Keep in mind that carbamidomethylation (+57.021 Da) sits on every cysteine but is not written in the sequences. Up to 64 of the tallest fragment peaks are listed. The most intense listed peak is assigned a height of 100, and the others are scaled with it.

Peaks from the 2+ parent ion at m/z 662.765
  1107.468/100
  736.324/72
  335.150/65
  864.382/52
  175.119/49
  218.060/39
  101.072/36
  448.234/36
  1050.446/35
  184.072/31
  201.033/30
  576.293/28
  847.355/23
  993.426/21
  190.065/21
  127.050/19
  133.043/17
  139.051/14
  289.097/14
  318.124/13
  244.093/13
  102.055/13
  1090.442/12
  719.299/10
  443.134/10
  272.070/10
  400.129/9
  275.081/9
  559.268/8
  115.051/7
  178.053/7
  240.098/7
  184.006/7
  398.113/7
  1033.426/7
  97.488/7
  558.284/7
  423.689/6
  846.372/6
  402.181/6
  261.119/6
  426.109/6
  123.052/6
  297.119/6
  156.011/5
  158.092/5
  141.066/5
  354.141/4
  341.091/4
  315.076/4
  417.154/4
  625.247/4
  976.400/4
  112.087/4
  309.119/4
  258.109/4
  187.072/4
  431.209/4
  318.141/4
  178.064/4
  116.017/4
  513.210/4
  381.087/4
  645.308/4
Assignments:
imm. Q	101.07
imm. E	102.06
imm. R-17	112.09
int GG	115.05
imm. C(cam)	133.04
y1-17	158.09
y1	175.12
int GE	187.07
a2	190.07
b2	218.06
int EQ-18	240.10
int GGE	244.09
int EQ	258.11
b3	275.08
int QC	289.10
y2-17	318.12
y2	335.15
int CQL	402.18
int QCQ	417.15
y3-17	431.21
b5-18	443.13
y3	448.23
y4-18	558.28
y4-17	559.27
y4	576.29
y10-18(2+)	625.25
y5-17	719.30
y5	736.32
y6-17	847.36
y6	864.38
y7-17	976.40
y7	993.43
y8-17	1033.43
y8	1050.45
y9-17	1090.44
y9	1107.47
Candidates: {"GCGGEQCQLCR": "99%"}
PTMs: only the fixed ones
Cleavages seen: 9 of 10
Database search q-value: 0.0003

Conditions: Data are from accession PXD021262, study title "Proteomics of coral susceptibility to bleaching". Proteins were subjected to digestion with trypsin. Tandem mass spectra were obtained on Q Exactive by means of HCD fragmentation.